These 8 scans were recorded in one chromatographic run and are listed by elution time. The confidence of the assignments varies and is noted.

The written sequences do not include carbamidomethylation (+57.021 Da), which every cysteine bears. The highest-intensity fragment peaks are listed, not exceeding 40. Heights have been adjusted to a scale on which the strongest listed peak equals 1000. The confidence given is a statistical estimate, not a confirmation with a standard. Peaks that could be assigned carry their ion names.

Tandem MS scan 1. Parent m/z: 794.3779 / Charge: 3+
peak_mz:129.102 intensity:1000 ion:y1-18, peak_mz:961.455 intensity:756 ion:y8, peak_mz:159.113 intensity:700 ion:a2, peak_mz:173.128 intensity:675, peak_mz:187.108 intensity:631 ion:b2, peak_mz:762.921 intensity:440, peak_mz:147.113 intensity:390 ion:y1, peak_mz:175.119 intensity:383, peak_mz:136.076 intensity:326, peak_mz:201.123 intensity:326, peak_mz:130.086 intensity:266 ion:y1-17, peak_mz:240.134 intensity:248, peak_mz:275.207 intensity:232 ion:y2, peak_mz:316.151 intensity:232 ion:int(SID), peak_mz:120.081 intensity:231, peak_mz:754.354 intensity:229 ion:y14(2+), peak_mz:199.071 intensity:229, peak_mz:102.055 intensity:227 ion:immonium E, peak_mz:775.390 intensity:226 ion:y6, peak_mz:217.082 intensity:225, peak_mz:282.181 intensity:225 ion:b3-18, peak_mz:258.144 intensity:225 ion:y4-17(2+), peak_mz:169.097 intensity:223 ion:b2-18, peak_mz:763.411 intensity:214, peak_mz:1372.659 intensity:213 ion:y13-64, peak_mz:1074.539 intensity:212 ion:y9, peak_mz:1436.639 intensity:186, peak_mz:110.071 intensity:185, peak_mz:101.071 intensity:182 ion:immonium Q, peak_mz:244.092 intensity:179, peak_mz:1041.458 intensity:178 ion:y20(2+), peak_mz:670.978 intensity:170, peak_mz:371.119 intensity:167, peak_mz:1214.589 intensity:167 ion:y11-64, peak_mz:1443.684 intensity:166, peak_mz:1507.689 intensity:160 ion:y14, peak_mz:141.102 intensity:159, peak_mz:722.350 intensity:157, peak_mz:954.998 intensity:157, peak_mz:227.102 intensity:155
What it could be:
* VSIDGSESVAGTGM[+15.9949]IGENEQEKK - 0.90
Monoisotopic mass: 2380.1064 Da; Matched intensity: 57%; Protein's organism: Homo sapiens; Observed mass: 2380.112 Da

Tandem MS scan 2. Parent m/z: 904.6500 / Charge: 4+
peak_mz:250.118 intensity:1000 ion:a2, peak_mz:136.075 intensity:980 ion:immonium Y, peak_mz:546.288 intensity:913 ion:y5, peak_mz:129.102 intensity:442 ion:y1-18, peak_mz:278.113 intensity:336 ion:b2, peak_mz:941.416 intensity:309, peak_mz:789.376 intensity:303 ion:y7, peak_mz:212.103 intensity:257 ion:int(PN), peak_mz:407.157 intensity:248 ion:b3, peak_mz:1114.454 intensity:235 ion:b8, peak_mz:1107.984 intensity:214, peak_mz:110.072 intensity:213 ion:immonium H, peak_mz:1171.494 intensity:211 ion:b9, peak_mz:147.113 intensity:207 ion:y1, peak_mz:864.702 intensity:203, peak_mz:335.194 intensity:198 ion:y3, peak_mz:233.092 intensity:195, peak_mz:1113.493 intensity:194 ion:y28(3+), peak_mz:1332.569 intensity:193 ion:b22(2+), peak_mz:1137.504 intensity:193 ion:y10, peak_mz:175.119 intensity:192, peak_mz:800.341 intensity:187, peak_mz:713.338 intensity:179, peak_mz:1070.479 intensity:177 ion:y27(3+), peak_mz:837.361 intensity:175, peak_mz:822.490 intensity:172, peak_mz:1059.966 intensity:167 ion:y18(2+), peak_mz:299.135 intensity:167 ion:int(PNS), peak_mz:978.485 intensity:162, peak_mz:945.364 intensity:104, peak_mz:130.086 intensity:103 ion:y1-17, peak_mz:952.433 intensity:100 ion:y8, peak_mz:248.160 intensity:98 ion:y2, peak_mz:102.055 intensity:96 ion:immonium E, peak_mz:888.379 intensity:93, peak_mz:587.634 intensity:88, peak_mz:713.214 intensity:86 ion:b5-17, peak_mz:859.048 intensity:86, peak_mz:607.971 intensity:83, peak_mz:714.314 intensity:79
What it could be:
* NYEYCRLDGQTPHDERQ[+0.9840]DSINAYNEPNSTK - 0.55
* NYEYCRLDGQTPHDERQDSIN[+0.9840]AYNEPNSTK - 0.15
* NYEYCRLDGQ[+0.9840]TPHDERQDSINAYNEPNSTK - 0.10
* NYEYCRLDGQTPHDERQDSINAYNEPNSTK isolated at M+1 - 0.10
Protein's organism: Homo sapiens; Observed mass: 3614.571 Da

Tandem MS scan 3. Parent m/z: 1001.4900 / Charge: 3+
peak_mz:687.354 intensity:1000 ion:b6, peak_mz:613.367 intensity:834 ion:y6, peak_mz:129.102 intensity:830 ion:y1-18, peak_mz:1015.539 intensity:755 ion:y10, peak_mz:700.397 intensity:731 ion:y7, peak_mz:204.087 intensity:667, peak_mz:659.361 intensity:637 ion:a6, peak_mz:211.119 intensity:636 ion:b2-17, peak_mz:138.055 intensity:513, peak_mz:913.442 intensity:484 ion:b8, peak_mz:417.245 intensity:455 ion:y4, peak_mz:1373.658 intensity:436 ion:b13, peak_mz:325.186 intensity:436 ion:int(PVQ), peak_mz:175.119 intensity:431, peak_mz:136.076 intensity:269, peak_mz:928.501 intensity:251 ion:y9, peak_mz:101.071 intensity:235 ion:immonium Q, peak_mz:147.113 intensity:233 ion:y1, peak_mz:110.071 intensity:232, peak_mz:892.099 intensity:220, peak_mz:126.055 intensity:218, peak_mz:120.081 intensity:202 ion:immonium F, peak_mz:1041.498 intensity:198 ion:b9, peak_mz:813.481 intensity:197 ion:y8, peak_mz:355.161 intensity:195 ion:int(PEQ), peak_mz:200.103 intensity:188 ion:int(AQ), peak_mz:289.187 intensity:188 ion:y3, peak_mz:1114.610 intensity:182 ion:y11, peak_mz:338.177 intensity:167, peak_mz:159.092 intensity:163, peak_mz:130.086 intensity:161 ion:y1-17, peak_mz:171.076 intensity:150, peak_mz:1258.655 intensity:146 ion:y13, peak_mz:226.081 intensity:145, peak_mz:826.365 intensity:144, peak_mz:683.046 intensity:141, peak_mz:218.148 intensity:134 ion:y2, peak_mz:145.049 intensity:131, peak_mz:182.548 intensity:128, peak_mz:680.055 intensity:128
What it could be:
* ARPSQFPEQSSSAQQN[+0.9840]GSVSDISPVQAAK - 0.55
* ARPSQFPEQSSSAQQNGSVSDISPVQAAK isolated at M+1 - 0.30
* ARPSQFPEQSSSAQ[+0.9840]QNGSVSDISPVQAAK - 0.05
* ARPSQFPEQSSSAQQ[+0.9840]NGSVSDISPVQAAK - 0.05
Protein's organism: Homo sapiens; Observed mass: 3001.448 Da

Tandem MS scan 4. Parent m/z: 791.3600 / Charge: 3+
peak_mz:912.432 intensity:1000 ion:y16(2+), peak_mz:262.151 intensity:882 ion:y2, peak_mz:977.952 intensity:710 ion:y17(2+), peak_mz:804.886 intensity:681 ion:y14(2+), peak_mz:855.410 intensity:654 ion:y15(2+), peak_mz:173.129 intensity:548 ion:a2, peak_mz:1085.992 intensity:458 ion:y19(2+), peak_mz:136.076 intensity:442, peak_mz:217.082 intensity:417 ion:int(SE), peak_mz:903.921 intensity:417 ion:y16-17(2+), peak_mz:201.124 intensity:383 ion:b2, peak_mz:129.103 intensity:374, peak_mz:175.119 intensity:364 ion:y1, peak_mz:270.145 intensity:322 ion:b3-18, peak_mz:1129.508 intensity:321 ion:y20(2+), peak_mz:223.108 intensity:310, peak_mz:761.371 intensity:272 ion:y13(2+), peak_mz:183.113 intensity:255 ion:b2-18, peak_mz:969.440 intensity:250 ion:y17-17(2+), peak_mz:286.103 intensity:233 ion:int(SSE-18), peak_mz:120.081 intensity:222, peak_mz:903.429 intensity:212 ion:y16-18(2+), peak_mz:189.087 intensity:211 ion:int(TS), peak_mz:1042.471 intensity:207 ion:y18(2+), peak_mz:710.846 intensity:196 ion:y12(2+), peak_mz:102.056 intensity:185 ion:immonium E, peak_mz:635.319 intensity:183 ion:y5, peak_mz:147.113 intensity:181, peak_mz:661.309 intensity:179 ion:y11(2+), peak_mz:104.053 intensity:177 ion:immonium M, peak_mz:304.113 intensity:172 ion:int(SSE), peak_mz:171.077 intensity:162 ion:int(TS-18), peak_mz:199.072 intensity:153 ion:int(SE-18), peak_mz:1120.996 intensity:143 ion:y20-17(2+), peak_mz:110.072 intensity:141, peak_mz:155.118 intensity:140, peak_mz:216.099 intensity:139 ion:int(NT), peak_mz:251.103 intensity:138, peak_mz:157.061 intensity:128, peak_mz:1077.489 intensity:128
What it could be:
* LSSEMNTSTVNSAREELMESR isolated at M+1 - 0.90
Monoisotopic mass: 2370.0791 Da; Matched intensity: 83%; Protein's organism: Homo sapiens; Observed mass: 2371.058 Da (M+1 peak)

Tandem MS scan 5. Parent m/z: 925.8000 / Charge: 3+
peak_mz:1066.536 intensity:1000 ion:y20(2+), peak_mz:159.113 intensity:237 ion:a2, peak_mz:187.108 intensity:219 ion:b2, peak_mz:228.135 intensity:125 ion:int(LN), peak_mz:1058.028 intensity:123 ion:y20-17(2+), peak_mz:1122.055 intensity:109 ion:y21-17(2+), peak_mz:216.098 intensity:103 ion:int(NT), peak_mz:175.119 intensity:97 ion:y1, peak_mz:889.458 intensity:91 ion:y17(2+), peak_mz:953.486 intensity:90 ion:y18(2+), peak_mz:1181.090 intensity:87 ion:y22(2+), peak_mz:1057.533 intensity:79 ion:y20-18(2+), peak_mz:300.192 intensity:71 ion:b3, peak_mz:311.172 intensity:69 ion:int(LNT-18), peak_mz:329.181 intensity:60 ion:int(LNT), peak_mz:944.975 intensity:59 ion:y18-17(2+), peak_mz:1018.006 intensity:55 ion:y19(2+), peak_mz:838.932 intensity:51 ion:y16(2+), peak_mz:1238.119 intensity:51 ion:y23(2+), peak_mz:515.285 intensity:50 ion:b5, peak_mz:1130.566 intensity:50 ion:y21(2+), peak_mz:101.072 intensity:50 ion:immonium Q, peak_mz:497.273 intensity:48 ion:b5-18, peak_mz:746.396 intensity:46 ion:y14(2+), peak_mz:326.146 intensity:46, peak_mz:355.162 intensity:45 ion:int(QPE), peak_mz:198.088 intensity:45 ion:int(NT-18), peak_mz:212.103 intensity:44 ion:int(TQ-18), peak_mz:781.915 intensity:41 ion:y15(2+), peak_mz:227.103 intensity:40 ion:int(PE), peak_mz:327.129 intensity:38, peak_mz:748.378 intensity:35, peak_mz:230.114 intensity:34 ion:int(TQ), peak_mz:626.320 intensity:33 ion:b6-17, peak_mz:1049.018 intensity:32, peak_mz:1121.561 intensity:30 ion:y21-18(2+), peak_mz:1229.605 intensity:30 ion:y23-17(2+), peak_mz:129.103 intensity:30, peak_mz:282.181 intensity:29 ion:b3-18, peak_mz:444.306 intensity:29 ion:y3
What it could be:
* SVLNTQPEQTNAGEVASSLSSTEIRR isolated at M+1 - 0.90
Monoisotopic mass: 2773.3842 Da; Matched intensity: 95%; Protein's organism: Homo sapiens; Observed mass: 2774.378 Da (M+1 peak)

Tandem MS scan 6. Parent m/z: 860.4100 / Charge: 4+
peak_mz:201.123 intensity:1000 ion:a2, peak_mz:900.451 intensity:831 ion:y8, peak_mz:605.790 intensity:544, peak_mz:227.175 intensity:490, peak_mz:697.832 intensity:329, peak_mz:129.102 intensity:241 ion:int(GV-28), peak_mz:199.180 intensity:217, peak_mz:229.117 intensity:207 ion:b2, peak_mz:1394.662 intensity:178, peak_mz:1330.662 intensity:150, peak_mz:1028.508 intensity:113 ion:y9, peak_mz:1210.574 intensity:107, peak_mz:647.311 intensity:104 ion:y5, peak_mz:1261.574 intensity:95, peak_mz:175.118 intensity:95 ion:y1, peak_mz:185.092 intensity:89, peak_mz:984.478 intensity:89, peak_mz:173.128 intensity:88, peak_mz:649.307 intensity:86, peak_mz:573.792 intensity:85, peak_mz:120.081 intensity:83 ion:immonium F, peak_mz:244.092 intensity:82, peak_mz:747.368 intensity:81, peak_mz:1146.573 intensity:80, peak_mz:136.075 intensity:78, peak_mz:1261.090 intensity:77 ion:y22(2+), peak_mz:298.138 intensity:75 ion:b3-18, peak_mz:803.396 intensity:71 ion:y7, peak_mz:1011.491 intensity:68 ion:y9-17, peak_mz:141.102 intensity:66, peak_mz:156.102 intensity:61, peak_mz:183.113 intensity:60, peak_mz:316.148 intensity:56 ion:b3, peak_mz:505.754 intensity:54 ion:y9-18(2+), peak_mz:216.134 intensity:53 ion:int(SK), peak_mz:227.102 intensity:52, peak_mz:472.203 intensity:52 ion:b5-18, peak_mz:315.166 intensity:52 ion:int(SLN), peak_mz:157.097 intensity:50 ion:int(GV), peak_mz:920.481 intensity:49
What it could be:
* DISSSLNSLADSNAREFEEESKQPGVSEQQR isolated at M+1 - 0.85
Monoisotopic mass: 3436.5979 Da; Matched intensity: 51%; Protein's organism: Homo sapiens; Observed mass: 3437.611 Da (M+1 peak)

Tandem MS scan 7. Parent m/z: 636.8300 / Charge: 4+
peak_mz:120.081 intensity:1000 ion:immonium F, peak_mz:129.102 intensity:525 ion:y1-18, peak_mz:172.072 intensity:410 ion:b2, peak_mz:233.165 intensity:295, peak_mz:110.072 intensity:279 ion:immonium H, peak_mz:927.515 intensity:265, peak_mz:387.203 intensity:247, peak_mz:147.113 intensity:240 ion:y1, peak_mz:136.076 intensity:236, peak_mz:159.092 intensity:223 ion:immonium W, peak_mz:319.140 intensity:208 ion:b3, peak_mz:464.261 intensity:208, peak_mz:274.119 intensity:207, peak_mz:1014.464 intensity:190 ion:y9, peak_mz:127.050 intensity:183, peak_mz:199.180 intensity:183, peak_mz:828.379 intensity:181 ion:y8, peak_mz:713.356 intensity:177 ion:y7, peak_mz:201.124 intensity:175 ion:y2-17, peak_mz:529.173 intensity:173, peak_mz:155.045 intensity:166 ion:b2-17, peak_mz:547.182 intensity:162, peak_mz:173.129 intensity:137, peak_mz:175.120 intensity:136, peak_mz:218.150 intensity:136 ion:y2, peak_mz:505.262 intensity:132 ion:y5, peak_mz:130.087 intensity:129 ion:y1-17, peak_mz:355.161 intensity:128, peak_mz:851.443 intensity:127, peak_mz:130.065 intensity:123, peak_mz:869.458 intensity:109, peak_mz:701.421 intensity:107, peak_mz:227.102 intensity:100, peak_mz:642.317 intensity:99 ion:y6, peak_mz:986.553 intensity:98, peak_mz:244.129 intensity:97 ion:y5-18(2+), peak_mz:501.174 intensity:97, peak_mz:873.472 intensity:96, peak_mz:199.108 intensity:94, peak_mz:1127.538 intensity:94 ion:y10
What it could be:
* GNFILSAGVDKTTIIWDAHTGEAK - 0.90
Monoisotopic mass: 2543.3020 Da; Matched intensity: 56%; Protein's organism: Homo sapiens; Observed mass: 2543.291 Da

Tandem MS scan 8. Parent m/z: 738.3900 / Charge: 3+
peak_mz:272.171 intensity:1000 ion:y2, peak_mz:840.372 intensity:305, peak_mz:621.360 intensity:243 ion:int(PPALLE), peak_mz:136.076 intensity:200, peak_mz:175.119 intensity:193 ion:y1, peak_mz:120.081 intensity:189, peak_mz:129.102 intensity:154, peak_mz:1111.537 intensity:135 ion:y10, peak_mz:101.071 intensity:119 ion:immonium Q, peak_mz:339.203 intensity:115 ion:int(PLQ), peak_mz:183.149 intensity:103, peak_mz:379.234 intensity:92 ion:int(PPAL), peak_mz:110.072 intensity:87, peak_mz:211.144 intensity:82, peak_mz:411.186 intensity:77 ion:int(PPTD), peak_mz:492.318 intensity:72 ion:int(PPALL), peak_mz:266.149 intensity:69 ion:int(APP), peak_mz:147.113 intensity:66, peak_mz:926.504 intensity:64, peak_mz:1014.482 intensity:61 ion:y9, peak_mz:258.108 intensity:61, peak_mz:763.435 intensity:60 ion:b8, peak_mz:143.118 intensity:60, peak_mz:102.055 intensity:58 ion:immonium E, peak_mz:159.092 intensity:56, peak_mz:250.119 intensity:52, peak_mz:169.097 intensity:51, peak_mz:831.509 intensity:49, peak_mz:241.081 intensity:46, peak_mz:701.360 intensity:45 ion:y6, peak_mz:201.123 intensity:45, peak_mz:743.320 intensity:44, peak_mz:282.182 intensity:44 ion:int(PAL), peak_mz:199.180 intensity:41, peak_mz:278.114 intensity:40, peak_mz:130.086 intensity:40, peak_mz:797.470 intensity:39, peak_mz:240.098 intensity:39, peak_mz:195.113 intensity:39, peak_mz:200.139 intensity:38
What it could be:
* AAPPALLEPLQPPTDVSQDPR isolated at M+1 - 0.80
* AAPPALLEPLQ[+0.9840]PPTDVSQDPR - 0.10
A deamidated peptide is hard to tell from a heavier isotope of the unmodified one.
Protein's organism: Homo sapiens; Observed mass: 2212.148 Da (M+1 peak)

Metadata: The sample analysed here came from Homo sapiens. Sample details: material: peripheral blood mononuclear cells; treatment: untreated control; extract: nuclear proteins; method: Q Exactive LC-MS/MS. The enzyme used for digestion was trypsin. The fragmentation method was HCD.